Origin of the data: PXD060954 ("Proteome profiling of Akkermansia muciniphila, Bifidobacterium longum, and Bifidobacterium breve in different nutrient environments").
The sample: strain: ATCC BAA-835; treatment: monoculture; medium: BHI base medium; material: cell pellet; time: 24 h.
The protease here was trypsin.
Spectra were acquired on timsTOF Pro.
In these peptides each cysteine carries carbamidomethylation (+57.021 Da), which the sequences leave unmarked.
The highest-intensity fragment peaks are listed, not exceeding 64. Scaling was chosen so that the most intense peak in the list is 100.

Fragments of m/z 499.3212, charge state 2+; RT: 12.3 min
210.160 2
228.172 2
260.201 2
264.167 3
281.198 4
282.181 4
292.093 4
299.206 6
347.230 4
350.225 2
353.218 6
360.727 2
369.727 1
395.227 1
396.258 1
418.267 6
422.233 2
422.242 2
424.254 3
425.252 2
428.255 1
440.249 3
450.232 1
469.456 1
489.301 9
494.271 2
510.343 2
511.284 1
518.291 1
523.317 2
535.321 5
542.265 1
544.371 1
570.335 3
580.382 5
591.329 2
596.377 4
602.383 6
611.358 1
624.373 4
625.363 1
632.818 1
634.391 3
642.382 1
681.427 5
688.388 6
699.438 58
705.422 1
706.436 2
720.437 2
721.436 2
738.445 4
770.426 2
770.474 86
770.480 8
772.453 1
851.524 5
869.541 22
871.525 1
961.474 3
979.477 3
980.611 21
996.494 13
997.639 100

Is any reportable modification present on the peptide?
Modifications to report: none.

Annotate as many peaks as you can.
260.201 is y2 | 347.230 is y3 | 418.267 is y4 | 489.301 is y5 | 602.383 is y6 | 699.438 is y7 | 350.225 is y7²⁺ | 770.480 is y8 | 869.541 is y9 | 228.172 is b2 | 299.206 is b3 | 396.258 is b4 | 580.382 is b6 | 738.445 is b8 | 369.727 is b8²⁺ | 851.524 is b9 | 681.427 is y7-H2O | 210.160 is b2-H2O | 281.198 is b3-H2O | 282.181 is b3-NH3 | 634.391 is b7-NH3 | 720.437 is b8-H2O | 721.436 is b8-NH3 | 360.727 is b8-H2O²⁺ | 997.639 is parent | 353.218 is internal-APLA | 440.249 is internal-PLAAS

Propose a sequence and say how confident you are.
  KVAPLAASLK 99%